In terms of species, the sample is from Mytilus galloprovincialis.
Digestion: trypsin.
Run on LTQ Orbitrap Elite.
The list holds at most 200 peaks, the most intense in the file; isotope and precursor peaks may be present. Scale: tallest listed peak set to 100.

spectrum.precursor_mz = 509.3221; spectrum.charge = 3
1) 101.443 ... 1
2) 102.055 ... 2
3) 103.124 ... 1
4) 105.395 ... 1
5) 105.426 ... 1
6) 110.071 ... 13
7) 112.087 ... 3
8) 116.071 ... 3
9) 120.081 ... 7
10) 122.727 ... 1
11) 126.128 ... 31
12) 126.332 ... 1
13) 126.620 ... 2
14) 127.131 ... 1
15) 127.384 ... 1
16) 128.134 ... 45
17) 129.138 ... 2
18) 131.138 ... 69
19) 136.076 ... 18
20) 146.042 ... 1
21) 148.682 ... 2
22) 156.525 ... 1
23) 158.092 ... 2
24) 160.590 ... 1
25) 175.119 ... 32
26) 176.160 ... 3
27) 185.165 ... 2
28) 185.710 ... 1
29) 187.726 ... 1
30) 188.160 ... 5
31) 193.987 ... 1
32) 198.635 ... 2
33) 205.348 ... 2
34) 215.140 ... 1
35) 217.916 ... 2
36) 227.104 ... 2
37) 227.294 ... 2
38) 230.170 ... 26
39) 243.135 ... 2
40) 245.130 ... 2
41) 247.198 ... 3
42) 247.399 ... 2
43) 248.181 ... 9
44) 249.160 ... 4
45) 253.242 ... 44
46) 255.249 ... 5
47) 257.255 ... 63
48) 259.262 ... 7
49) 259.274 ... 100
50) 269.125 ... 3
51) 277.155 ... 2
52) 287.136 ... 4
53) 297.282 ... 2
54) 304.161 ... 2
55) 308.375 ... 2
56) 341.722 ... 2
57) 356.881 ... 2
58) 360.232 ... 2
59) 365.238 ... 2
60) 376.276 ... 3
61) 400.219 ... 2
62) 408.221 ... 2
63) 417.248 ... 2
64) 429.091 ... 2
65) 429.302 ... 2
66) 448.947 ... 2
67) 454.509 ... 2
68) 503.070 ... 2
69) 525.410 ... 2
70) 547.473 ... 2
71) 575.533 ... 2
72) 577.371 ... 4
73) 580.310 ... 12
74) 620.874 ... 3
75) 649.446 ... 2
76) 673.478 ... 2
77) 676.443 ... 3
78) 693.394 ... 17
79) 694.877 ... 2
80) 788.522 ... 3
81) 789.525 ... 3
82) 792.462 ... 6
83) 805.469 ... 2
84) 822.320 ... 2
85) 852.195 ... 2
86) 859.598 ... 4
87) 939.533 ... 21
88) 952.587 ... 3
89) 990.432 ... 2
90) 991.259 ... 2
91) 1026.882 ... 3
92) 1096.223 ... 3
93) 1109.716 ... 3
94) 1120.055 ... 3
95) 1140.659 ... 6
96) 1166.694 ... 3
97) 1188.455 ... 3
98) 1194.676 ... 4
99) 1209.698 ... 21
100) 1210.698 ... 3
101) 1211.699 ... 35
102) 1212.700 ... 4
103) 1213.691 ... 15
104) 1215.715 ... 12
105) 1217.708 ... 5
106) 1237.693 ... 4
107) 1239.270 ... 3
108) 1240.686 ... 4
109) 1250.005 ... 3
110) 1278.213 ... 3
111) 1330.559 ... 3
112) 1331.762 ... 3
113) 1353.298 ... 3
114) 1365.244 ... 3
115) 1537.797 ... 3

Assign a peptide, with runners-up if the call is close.
* [TMT6plex]-K[TMT6plex]FVIYIER (confident, 99%)

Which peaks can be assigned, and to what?
102.06 = immonium E | 112.09 = immonium R-NH3 | 120.08 = immonium F | 126.13 = reporter ion | 127.13 = reporter ion | 128.13 = reporter ion | 129.14 = reporter ion | 131.14 = reporter ion | 136.08 = immonium Y | 158.09 = y1-NH3 | 175.12 = y1 | 230.17 = tag ion | 287.14 = y2-NH3 | 304.16 = y2 | 400.22 = y3-NH3 | 417.25 = y3 | 580.31 = y4 | 693.39 = y5 | 792.46 = y6 | 939.53 = y7 | 1109.72 = b5